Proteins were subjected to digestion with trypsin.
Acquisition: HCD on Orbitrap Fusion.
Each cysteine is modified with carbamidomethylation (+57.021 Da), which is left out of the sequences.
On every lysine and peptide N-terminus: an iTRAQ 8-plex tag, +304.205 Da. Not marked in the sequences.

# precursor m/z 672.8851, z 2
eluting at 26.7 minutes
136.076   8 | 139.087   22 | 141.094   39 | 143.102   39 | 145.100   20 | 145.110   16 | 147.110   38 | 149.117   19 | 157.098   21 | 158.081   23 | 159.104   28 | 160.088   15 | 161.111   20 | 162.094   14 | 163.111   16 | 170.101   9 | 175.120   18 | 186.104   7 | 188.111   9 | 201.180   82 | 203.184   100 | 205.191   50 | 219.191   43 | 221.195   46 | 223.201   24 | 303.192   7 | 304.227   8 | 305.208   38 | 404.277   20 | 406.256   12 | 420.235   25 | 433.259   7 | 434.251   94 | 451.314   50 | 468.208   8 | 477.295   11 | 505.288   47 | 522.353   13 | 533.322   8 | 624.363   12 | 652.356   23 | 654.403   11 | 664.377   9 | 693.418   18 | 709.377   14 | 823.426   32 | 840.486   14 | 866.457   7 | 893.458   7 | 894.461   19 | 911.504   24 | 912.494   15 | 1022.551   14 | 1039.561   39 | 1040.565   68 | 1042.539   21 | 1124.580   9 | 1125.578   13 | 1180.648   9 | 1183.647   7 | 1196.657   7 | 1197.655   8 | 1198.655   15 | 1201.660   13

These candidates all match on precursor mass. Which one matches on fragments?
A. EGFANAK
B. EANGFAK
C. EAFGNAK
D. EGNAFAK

C.

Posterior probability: 99%
Peak assignments:
m/z 451.31: y1
m/z 522.35: y2
m/z 693.42: y4
m/z 840.49: y5
m/z 911.50: y6
m/z 434.25: b1
m/z 505.29: b2
m/z 652.36: b3
m/z 709.38: b4
m/z 823.43: b5
m/z 894.46: b6
m/z 406.26: a1
m/z 477.30: a2
m/z 624.36: a3
m/z 866.46: a6
m/z 664.38: precursor-NH3++